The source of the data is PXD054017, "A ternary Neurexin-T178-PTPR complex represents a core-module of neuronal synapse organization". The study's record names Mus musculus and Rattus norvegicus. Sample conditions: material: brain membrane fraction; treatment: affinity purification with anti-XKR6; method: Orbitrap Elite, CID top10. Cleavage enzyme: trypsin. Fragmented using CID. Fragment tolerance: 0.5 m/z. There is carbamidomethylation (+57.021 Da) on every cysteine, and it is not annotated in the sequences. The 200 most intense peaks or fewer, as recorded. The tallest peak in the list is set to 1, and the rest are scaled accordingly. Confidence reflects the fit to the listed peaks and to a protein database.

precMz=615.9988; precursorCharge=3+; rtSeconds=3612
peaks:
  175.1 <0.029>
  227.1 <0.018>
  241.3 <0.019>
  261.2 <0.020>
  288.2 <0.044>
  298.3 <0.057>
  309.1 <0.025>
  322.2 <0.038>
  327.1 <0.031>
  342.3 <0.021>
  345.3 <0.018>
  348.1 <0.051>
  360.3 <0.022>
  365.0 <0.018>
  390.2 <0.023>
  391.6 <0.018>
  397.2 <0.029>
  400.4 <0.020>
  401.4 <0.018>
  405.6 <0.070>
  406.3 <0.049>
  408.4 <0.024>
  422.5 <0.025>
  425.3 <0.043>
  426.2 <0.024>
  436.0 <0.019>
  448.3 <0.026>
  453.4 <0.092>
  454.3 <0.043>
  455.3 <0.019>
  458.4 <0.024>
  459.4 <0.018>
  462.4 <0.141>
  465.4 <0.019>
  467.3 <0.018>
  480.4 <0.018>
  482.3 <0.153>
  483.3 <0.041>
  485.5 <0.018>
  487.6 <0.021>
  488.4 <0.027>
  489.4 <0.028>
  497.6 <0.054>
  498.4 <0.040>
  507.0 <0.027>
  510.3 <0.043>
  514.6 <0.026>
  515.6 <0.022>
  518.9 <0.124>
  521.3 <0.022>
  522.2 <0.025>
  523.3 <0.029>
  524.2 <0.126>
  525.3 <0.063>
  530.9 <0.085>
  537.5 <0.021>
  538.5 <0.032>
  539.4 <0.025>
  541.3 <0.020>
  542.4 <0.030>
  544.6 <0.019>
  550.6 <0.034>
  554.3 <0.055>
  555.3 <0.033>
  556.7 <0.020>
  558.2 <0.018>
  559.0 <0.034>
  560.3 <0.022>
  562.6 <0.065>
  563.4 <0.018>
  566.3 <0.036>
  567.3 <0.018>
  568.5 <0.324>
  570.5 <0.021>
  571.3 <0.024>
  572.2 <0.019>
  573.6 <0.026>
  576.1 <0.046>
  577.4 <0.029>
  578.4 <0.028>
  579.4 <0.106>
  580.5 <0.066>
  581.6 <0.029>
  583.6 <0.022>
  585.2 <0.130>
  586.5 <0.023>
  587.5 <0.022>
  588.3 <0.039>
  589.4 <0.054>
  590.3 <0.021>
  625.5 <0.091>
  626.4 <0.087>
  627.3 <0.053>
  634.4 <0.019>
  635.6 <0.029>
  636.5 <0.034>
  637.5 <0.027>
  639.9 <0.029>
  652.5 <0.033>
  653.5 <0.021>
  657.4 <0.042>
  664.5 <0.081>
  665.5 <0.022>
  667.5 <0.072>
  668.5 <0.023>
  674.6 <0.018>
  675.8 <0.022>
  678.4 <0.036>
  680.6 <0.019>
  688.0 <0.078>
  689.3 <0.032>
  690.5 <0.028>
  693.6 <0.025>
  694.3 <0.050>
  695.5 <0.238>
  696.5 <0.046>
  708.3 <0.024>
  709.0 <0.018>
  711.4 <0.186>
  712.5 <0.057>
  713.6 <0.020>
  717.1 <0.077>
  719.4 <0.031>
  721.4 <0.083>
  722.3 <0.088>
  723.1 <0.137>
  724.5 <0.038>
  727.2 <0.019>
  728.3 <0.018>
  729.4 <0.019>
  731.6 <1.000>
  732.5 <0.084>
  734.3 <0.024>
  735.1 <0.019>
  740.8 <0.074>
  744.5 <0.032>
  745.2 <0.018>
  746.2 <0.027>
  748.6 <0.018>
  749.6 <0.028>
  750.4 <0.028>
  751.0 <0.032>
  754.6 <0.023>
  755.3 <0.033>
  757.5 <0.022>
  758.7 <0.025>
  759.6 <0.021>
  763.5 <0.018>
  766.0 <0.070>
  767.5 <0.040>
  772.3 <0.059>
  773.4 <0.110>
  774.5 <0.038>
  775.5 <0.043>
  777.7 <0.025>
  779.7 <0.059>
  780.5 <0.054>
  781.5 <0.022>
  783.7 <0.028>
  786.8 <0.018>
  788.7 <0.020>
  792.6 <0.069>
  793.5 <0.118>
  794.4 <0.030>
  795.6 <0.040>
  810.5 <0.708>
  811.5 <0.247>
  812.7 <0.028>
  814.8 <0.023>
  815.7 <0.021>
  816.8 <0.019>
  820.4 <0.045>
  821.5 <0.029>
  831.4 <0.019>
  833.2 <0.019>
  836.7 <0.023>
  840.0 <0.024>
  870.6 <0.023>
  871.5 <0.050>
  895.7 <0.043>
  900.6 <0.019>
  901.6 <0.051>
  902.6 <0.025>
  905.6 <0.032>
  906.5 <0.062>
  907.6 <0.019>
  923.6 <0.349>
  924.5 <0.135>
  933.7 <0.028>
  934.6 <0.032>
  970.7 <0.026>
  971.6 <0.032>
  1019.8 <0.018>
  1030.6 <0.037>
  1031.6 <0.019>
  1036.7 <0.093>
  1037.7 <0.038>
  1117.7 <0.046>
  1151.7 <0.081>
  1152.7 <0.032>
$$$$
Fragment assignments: 425.3 [y3+] | 453.4 [b8-H2O++ or y8-H2O++] | 462.4 [b8++ or y8++] | 482.3 [y4+ or b4+] | 518.9 [y9++ or b9++] | 530.9 [y14+++] | 568.5 [y10++] | 579.4 [b5-H2O+ or y5-NH3+] | 625.5 [y11++] | 695.5 [y6+] | 696.5 [y6+ isotope] | 711.4 [b6+ or b13++] | 731.6 [y13++] | 793.5 [b7-NH3+ or y7-NH3+] | 810.5 [y7+ or b7+] | 923.6 [y8+ or b8+] | 1036.7 [y9+ or b9+] | 1151.7 [b10+] | 1152.7 [b10+ isotope]
Candidate: [Formyl]-DIKPDNVLLDVNGHIR (0.85); or something else (0.15)
Precursor error: +0.1 ppm | Bond coverage: 6 of 15 | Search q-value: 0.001